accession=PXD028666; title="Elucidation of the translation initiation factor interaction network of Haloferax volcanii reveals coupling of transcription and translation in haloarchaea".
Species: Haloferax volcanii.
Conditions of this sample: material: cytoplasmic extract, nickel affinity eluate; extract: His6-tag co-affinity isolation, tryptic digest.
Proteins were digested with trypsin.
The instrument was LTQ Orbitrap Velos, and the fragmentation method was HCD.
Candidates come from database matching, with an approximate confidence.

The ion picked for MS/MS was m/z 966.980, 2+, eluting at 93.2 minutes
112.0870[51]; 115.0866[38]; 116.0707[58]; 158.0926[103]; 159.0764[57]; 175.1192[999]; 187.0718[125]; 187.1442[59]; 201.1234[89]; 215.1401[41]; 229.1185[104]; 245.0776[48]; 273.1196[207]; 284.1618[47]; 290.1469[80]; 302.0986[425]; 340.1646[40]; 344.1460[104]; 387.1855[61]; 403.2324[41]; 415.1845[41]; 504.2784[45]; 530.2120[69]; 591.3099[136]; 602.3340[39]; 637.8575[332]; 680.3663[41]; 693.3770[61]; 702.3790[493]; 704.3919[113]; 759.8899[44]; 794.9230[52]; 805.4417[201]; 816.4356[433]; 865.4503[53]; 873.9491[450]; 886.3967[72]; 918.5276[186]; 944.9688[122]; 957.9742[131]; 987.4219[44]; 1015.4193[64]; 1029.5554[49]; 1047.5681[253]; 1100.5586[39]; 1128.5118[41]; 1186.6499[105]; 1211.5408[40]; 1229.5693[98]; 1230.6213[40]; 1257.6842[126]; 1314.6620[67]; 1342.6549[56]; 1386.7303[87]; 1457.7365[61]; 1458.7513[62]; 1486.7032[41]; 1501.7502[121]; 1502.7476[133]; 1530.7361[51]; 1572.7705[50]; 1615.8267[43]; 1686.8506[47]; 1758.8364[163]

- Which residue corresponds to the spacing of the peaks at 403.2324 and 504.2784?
  Spacing 101.0460 -> threonine (T), residue mass 101.0477.

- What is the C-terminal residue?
  That is arginine (R).

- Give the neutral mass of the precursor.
  1931.945 Da, calculated as (m/z − 1.00728) × 2.

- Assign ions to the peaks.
  175.1192 [y1]; 702.3790 [y12^2]; 873.9491 [y15^2]; 816.4356 [y14^2]; 302.0986 [b3]; 637.8575 [y11^2]; 1047.5681 [y9]; 273.1196 [y2-NH3]; 805.4417 [y7]; 918.5276 [y8]; 1758.8364 [b16]; 591.3099 [y5]; 1502.7476 [y13-NH3 isotope]; 957.9742 [precursor-H2O^2]; 1257.6842 [y11-NH3]; 187.0718 [b2]; 1501.7502 [y13-NH3]; 704.3919 [y6]; 1186.6499 [y10-NH3]; 229.1185 [int DL]; 344.1460 [int DDL]; 158.0926 [y1-NH3]; 1229.5693 [b11]; 201.1234 [int LS]; 1386.7303 [y12-NH3]; 290.1469 [y2]; 886.3967 [b8]; 530.2120 [b5]; 1314.6620 [a12]; 1015.4193 [b9]; 693.3770 [y12-H2O^2]; 387.1855 [a4]; 187.1442 [int LT-CO]; 159.0764 [a2]; 1342.6549 [b12]; 112.0870 [immonium R-NH3]; 1530.7361 [b14]; 1029.5554 [y9-H2O]; 245.0776 [int DE]; 504.2784 [y4]; 759.8899 [y13^2]; 1128.5118 [b10]; 215.1401 [int LT]; 403.2324 [y3]; 415.1845 [b4]; 1211.5408 [b11-H2O]; 602.3340 [y10^2]

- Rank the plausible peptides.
  ADDLDEARELTLSTIDR (secure, 99%)

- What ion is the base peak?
  That peak, m/z 175.1192, is y1: the last residue (R), charge 1+.

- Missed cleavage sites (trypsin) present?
  Yes: after R8 (1 in all).

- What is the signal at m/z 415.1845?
  m/z: 415.1845 | Ion: b4 | Description: the first 4 residues (ADDL), charge 1+

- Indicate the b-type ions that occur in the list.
  b2, b3, b4, b5, b8, b9, b10, b11, b12, b14 and b16.